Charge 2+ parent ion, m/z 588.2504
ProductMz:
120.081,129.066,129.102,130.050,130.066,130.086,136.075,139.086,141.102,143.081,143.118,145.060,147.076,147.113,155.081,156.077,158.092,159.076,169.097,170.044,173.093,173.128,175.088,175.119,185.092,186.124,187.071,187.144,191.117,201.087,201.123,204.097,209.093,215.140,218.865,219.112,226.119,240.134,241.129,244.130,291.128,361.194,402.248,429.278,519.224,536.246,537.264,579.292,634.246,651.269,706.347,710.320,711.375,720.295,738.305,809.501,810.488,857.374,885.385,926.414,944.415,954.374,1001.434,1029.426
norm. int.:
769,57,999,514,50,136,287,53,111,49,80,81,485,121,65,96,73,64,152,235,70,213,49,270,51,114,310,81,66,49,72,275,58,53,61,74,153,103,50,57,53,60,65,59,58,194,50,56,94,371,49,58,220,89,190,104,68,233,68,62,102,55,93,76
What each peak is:
- y1 +Q, 147.08
- y2 +G, 204.10
- y3 +S, 291.13
- b4, 536.25
- b5 +D, 651.27
- b6 +S, 738.31
- b9 +FSG, 1029.43
- y1-H2O, 129.07
- y1-NH3, 130.05
- y2-NH3, 187.07
- b2-NH3, 241.13
- b4-NH3, 519.22
- b5-NH3, 634.25
- b6-H2O, 720.30
- a9, 1001.43
- int SG, 145.06
- imm(F), 120.08
- imm(Y), 136.08
Likeliest peptide: RTYDDSFSGQ [0.99]
Modified residues: none | Elemental formula: C49H70N14O20 | Monoisotopic mass: 1174.4891 Da | Precursor mass error: -2.4 ppm | Explained intensity: 44% | Cleavages seen: 6 of 9 | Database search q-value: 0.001 | Residues the ladder does not order: R1-D4

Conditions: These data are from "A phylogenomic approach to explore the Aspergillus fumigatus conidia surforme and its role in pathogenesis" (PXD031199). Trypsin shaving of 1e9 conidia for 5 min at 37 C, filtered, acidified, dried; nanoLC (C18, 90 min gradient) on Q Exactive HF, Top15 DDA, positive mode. Sample details: material: conidial surface peptides (trypsin shaving); medium: potato dextrose agar. The proteins underwent trypsin digestion. Tandem mass spectra were obtained on Q Exactive HF.